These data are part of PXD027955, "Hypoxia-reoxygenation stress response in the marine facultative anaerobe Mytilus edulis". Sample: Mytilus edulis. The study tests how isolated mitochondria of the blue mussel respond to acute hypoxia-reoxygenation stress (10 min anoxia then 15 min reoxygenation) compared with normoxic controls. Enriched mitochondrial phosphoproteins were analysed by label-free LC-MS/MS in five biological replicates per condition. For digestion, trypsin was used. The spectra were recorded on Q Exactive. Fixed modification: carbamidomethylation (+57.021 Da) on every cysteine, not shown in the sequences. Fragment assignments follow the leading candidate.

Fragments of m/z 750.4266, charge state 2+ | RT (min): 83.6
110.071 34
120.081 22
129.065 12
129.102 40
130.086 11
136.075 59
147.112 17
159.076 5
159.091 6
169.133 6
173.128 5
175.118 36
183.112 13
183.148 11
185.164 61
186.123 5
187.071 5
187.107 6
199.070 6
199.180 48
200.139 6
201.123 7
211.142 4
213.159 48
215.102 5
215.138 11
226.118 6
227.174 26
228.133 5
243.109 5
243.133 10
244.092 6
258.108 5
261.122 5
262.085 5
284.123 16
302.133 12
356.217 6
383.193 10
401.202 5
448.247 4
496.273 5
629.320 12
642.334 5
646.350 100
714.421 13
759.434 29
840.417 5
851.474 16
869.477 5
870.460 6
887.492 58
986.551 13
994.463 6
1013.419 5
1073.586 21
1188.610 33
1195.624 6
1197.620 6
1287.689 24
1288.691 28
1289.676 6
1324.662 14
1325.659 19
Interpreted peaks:
646.350  y6
185.164  a2
887.492  y8
213.159  b2
175.118  y1
1188.610  y11
759.434  y7
1288.691  y12 iso1
1287.689  y12
1073.586  y10
284.123  internal VDS-18
986.551  y9
302.133  internal VDS
629.320  y6-17
183.148  internal IP-28
870.460  y8-17
187.107  internal SV
200.139  internal VQ-28
496.273  b5-18
869.477  y8-18
215.102  internal VD
401.202  internal VDSV
228.133  internal VQ
211.142  internal IP
448.247  y4
Rank 1: VIVDSVQIPTSSVR [99%]
Mods: none | Theoretical neutral mass: 1498.8355 Da | Precursor mass error: +2.1 ppm | Intensity explained: 53% | Bonds covered: 9 of 13 | Protein's organism: Mytilus edulis | Order not shown by the fragments: V1-I2, P9-T10, S11-V13